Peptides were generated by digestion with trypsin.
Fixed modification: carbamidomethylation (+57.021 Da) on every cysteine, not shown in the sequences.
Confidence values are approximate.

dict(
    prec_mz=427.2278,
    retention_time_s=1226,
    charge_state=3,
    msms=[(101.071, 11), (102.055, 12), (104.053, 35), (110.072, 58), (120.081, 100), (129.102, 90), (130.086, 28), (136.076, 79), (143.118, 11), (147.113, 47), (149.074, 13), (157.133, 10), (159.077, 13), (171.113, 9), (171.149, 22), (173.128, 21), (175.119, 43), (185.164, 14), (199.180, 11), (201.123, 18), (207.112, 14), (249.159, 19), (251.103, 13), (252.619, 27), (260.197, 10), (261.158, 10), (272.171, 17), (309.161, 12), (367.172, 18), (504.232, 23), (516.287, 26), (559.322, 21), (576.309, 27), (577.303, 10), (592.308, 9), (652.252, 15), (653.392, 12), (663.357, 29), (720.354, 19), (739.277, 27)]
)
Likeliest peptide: HSAAHLFAQAAR - highly likely
Formula: C56H86N20O15 | Theoretical neutral mass: 1278.6582 Da | Precursor mass error: +2.7 ppm | Intensity explained: 35% | Bond coverage: 5 of 11
Annotation: 101.071 [imm. Q] | 110.072 [imm. H] | 120.081 [imm. F] | 175.119 [y(1)] | 252.619 [b(5)^2] | 309.161 [b(6)^2] | 367.172 [b(4)] | 504.232 [b(5)] | 516.287 [y(5)] | 663.357 [y(6)]